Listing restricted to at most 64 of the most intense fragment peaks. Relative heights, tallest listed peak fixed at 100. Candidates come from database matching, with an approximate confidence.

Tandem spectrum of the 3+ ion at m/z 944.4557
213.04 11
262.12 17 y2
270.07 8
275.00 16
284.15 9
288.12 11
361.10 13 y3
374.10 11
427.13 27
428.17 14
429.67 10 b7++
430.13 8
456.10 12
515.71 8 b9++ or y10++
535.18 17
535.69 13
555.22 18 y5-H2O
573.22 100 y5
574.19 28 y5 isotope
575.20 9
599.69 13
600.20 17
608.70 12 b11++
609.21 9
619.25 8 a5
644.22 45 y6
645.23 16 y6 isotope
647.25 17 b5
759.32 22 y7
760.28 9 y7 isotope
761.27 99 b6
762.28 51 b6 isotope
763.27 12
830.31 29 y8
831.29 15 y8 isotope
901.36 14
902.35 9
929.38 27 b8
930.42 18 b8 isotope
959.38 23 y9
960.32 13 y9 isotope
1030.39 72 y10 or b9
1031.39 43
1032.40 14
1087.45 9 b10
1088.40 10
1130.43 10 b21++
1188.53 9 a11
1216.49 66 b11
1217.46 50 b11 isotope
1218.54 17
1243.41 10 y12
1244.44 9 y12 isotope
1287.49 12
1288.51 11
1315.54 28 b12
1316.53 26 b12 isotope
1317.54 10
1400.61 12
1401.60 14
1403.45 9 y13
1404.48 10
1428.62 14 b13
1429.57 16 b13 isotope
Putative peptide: RFETINPATGEVIC(cam)NVAEADAPDVDK, probability 99%
Theoretical neutral mass: 2830.3443 Da
Precursor mass error: +0.3 ppm
Intensity explained: 70%
Bond coverage: 16 of 25
From protein: Aldehyde dehydrogenase (Acceptor) (Tery_2599, Q111M9)
Residues: 32-57
Organism: Trichodesmium erythraeum
Order taken from the database: R1-I5, T9-G10, N15-A17, P22-D23, D25-K26

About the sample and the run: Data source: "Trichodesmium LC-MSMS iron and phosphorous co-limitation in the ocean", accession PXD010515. This sample is of Trichodesmium erythraeum IMS101 origin. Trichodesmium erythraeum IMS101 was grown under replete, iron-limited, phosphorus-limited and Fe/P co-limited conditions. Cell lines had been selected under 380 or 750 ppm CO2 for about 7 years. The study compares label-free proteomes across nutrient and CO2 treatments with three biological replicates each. The sample: strain: IMS101. The peptides come from proteins digested with trypsin. Acquired on Orbitrap Fusion. Fragment tolerance: 0.5 m/z.